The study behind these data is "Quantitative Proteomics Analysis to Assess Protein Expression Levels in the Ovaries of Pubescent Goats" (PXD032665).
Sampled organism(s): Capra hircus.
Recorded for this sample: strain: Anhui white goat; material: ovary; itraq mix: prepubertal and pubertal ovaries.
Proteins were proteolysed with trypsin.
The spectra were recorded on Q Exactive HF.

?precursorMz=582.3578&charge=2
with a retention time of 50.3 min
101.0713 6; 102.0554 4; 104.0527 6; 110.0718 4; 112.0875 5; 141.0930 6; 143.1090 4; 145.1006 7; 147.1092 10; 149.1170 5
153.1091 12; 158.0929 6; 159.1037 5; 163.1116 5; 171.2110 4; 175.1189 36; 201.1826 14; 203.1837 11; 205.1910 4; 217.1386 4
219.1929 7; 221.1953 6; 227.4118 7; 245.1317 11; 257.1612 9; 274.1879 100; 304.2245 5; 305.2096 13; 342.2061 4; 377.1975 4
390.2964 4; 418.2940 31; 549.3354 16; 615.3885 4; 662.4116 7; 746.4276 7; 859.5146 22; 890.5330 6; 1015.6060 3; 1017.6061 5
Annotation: 175.12: y1 | 274.19: y2 | 615.39: y5 | 746.43: y6 | 418.29: b1 | 549.34: b2 | 662.41: b3 | 890.53: b5 | 158.09: y1-17 | 257.16: y2-17 | 390.30: a1 | 217.14: internal ML-28 | 245.13: internal ML | 104.05: imm M | 112.09: imm R-17
Putative IDs:
1. (+304.21)-IMLIDVR, probability 95%
PTMs: an iTRAQ 8-plex tag on the N-terminus | Calculated mass: 1162.7051 Da | Precursor error: -3.5 ppm | Share of listed intensity explained: 58% | Cleavages seen: 5 of 6